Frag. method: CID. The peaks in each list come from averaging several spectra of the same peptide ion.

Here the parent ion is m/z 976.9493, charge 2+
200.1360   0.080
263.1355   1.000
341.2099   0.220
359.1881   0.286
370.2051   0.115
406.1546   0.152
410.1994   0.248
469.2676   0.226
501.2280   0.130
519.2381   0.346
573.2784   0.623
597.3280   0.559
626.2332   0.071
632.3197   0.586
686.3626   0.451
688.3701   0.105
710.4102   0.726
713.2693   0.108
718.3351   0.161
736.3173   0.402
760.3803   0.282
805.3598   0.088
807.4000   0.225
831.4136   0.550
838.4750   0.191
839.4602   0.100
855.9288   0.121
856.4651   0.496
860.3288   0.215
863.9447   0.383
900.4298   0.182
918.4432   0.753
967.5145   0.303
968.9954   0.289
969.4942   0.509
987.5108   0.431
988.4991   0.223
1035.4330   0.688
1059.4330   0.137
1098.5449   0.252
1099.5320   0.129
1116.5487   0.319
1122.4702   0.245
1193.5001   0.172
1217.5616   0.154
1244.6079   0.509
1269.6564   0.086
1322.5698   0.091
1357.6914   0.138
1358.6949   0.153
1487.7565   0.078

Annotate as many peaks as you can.
mz,ion
263.1355,y(2)
410.1994,y(3)
736.3173,y(6)
1035.4330,y(9)
1122.4702,y(10)
1193.5001,y(11)
406.1546,b(3)
519.2381,b(4)
632.3197,b(5)
760.3803,b(6)
831.4136,b(7)
918.4432,b(8)
1217.5616,b(11)
501.2280,b(4)-18
900.4298,b(8)-18
626.2332,internal-PSDPDN

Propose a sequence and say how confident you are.
EEFLIQASPSDPDNFPF - 99%

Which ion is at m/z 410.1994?
You are looking at y(3) at m/z 410.1994, which corresponds to the last 3 residues (FPF), charge 1+.

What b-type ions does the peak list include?
b3, b4, b5, b6, b7, b8 and b11.